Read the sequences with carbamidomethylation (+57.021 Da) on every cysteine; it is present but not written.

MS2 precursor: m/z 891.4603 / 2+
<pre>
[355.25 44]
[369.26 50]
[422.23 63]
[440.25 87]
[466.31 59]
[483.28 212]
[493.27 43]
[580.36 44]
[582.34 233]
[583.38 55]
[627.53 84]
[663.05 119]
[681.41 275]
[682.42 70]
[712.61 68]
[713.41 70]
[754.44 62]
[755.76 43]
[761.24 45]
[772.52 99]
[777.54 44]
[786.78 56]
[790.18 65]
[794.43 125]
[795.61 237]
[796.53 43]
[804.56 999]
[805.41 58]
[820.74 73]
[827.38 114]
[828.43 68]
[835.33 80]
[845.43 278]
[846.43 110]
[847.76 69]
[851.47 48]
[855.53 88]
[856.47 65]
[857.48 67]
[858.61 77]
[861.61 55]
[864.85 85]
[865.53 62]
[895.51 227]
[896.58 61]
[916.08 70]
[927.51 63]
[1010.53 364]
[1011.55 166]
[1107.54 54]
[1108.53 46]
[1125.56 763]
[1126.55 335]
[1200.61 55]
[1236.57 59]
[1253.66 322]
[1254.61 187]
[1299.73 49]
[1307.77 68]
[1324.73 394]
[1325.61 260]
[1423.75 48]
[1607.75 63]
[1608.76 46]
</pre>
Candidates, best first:
- SSPSVAKDDTLVVNGHR 99%
Elemental formula: C74H124N24O27 | Theoretical neutral mass: 1780.9068 Da | Cleavages seen: 11 of 16 | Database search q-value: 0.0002 | Measured neutral mass: 1780.906 Da | Order not shown by the fragments: S1-S4, G15-R17
Identified fragments:
  369.26 y3
  440.25 b5-H2O
  466.31 y4-NH3
  483.28 y4
  582.34 y5
  583.38 y5 isotope
  627.53 y11++
  663.05 y12++
  681.41 y6
  682.42 y6 isotope
  712.61 y13++
  754.44 b8-H2O
  772.52 b8
  777.54 y7-NH3
  794.43 y7
  795.61 y15-H2O++ or b16-H2O++
  804.56 y15++ or b16++
  895.51 y8
  896.58 y8 isotope
  1010.53 y9
  1011.55 y9 isotope
  1107.54 y10-H2O
  1125.56 y10
  1126.55 y10 isotope
  1200.61 b12
  1236.57 y11-NH3
  1253.66 y11
  1254.61 y11 isotope
  1299.73 b13
  1307.77 y12-NH3
  1324.73 y12
  1325.61 y12 isotope
  1423.75 y13

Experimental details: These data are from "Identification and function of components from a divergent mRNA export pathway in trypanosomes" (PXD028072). Source organism: Trypanosoma cruzi Dm28c. The study looks for protein interactors of the mRNA export factors TcSub2 and TceIF4AIII in Trypanosoma cruzi, to find new parts of the trypanosome mRNA maturation and export machinery. Each bait purification is paired with a wild-type control purification. Sample details: strain: Dm28c; genotype: wild type. Digestion: trypsin. Data were collected on LTQ Orbitrap XL ETD. Fragments were measured at unit resolution, so match them within 0.5 m/z.